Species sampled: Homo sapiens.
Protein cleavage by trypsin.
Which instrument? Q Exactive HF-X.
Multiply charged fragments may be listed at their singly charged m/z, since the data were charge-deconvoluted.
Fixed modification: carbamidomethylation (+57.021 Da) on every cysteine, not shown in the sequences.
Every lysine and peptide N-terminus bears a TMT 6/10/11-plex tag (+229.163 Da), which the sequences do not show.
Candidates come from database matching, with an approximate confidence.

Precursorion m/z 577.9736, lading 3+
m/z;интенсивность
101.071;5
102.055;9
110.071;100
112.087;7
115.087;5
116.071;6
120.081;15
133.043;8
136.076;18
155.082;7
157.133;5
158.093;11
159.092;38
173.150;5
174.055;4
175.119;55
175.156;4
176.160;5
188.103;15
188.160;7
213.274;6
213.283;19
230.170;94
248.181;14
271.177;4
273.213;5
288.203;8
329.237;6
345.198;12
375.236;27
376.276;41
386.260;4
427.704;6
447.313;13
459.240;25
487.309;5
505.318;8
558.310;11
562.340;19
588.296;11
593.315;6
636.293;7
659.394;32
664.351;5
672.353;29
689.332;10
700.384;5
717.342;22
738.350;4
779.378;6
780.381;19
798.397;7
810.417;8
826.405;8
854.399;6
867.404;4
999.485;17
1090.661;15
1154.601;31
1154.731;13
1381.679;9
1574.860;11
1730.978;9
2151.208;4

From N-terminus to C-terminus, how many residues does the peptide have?
Its length is 11 residues.

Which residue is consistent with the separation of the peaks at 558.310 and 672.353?
The observed gap, 114.043, agrees with the residue mass of asparagine (N), 114.043.

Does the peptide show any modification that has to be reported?
No, none.

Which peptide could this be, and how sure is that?
1. NDVNWSQPGEK | very high, 98%

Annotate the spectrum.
{"immonium Q": 101.07, "immonium E": 102.06, "immonium W": 159.09, "tag ion": 230.17, "y1": 376.28, "b2": 459.24, "y2-H2O": 487.31, "y2": 505.32, "b3": 558.31, "y3": 562.34, "y4": 659.39, "b4": 672.35}

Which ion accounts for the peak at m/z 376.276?
The peak at m/z 376.276 comes from y1, that is, the last residue (K), charge 1+.